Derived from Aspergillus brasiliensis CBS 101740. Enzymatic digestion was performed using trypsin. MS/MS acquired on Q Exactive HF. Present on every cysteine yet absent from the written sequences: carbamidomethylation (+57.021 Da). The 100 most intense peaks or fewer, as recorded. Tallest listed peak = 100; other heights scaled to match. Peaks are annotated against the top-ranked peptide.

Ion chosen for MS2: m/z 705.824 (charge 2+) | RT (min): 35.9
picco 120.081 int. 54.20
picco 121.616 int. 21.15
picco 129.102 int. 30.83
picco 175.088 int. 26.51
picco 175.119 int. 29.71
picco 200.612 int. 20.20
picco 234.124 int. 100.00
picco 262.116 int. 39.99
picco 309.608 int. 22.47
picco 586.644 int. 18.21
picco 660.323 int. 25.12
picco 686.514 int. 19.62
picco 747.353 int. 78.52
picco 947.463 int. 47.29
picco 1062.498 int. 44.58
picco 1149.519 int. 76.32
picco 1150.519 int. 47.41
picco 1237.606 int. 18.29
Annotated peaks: 175.119 [y1 +R] | 660.323 [y5] | 747.353 [y6 +S] | 947.463 [y8 +SL] | 1062.498 [y9 +D] | 1149.519 [y10 +S] | 262.116 [b2 +NF] | 234.124 [a2] | 120.081 [immonium F] | 1150.519 [y10 13C]
First choice: NFSDSLSSFHNR - confident, 99%
PTMs: none | Calculated monoisotopic mass: 1409.6324 Da | Explained intensity: 75% | Cleavages seen: 6 of 11 | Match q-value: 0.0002 | Precursor neutral mass: 1409.633 Da